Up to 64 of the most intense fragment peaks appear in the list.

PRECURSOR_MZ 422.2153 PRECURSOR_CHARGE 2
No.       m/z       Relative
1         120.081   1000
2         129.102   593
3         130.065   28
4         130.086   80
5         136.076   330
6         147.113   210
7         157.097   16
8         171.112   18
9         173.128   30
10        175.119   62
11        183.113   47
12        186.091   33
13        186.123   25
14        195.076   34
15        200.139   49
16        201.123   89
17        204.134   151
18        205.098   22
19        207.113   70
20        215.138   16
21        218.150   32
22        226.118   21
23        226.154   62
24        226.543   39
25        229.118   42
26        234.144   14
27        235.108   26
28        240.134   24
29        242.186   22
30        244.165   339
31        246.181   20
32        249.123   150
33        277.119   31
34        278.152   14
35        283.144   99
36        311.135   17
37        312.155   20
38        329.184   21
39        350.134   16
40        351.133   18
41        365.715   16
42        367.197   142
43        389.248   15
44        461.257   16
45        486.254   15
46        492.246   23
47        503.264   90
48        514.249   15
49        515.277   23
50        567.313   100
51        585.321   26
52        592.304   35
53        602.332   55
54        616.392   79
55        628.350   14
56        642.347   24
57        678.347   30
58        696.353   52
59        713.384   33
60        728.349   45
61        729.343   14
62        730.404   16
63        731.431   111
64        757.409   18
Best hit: FESIYGK - 99%
PTMs: none
Formula: C40H58N8O12
Mass error: -1.6 ppm
Cleavages seen: 5 of 6
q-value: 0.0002
Protein: Small ribosomal subunit biogenesis GTPase RsgA (rsgA, H9UEP7)
Position in protein: 131-137
Measured neutral mass: 842.416 Da
Order not fixed by the main ion series: S3-I4
Peaks accounted for: 120.081 [F immonium]; 129.102 [y1-H2O]; 130.086 [y1-NH3]; 136.076 [Y immonium]; 147.113 [y1]; 173.128 [internal SI-CO]; 183.113 [internal SI-H2O]; 186.123 [y2-H2O]; 201.123 [internal SI]; 204.134 [y2]; 249.123 [a2]; 277.119 [b2]; 367.197 [y3]; 567.313 [y5]; 678.347 [y6-H2O]; 696.353 [y6]

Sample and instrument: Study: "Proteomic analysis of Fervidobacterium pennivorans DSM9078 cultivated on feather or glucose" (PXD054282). Derived from Fervidobacterium pennivorans DSM 9078. Sample details: strain: DSM 9078; genome: CP003260. Digestion enzyme: trypsin. Measurements were performed with Orbitrap Exploris 480 as the instrument.